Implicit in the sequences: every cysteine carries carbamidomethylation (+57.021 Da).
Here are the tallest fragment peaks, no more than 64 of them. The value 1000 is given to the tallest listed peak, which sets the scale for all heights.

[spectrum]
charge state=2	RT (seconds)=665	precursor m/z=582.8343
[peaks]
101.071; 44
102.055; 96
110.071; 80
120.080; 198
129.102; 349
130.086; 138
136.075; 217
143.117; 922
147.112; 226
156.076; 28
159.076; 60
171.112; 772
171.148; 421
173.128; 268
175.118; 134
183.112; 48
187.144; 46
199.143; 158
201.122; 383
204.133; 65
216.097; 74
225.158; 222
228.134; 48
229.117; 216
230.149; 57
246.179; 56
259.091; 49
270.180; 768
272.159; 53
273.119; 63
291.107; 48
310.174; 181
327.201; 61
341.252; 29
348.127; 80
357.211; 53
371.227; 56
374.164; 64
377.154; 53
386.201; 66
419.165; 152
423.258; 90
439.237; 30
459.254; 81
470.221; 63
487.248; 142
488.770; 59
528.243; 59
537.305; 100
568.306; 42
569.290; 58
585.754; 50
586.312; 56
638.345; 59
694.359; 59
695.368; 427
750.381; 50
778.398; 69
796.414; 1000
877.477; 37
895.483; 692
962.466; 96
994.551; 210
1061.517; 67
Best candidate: GIVVTGTNIYK, 0.99
Modified residues: none | Elemental formula: C53H89N13O16 | Error: -0.8 ppm | Matched intensity: 75% | Protein's organism: Dictyostelium discoideum | Order taken from the database: G1-I2
Peaks accounted for:
ion	m/z
y7	796.414
a2	143.117
b2	171.112
b3	270.180
y8	895.483
y6	695.368
int VV-28	171.148
int VT	201.122
y1-18	129.102
int VT-28	173.128
y1	147.112
Y immonium	136.075
y9	994.551
y2	310.174
int VV	199.143
y1-17	130.086
y4	537.305
y3	423.258
int TN	216.097
y7-18	778.398
int GTNI	386.201
int TGTN	374.164
int GTN	273.119
int TG	159.076
y9-18(2+)	488.770
y5	638.345
int VVTG	357.211
int VT-18	183.112
int NI	228.134
y8-18	877.477
y8-18(2+)	439.237

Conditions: Species listed for the study: Dictyostelium discoideum and Salmonella enterica subsp. enterica serovar Typhimurium str. 14028S. Sample details: fraction: gel slice 3. Digestion enzyme: trypsin. Which instrument and fragmentation? Q Exactive and HCD.